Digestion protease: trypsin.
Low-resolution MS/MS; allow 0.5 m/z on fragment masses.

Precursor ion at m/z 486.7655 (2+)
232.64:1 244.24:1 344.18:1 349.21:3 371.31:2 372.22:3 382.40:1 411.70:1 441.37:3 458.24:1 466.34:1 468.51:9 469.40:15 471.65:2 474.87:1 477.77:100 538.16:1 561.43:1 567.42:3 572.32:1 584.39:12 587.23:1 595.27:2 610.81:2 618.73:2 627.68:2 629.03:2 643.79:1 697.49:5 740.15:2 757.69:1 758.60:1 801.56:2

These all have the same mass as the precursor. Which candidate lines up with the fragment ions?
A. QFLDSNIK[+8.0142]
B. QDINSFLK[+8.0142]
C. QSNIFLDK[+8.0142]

A = QFLDSNIK[+8.0142]. In terms of matched b and y ions, the counts are 5 for A, 2 for B and 2 for C.

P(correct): 0.99
Annotation:
469.40: y4
584.39: y5
697.49: y6
349.21: y6²⁺
567.42: y5-NH3
371.31: b3-H2O
372.22: b3-NH3
801.56: b7-NH3
477.77: precursor-H2O²⁺